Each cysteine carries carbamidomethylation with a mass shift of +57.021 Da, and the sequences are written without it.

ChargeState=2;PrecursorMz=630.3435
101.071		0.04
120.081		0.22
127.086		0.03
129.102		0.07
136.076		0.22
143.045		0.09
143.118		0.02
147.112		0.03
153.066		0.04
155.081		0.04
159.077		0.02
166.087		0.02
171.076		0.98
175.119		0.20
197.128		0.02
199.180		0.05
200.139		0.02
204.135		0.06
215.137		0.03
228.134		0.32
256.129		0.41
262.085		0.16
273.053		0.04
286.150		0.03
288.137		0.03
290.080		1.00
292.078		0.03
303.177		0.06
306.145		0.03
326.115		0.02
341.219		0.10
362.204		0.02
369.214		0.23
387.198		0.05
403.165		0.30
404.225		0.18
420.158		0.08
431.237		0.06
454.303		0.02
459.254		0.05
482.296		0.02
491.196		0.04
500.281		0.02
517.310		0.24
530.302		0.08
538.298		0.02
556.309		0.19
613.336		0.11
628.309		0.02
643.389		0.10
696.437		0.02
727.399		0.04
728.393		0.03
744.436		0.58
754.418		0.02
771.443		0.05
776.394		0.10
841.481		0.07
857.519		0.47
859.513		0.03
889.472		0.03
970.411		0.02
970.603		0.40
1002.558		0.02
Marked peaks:
y1: 175.119
y2: 303.177
y3: 404.225
y4: 517.310
y6: 744.436
y7: 857.519
y8: 970.603
b2: 290.080
b3: 403.165
y2-NH3: 286.150
y3-NH3: 387.198
y4-NH3: 500.281
a2: 262.085
internal LT-H2O: 197.128
internal IN-CO: 200.139
internal LT: 215.137
internal IN: 228.134
internal LIN: 341.219
internal LINI: 454.303
imm(Q): 101.071
Interpretation: (carb)-DMLINILTQR (0.99)
PTMs: carbamylation on the N-terminus | Elemental formula: C53H94N16O17S | Monoisotopic mass: 1258.6704 Da | Precursor error: +1.7 ppm | Protein match: Annexin A10 (ANXA10, Q9UJ72) | Neutral mass: 1258.672 Da | Order not shown by the fragments: D1-M2, N5-I6

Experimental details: This sample is of Homo sapiens origin. Recorded for this sample: run type: fraction series; strain: MHCC97H; material: cells; health: hepatocellular carcinoma; method: Q Exactive, data-dependent LC-MS/MS. Fragmentation used: HCD.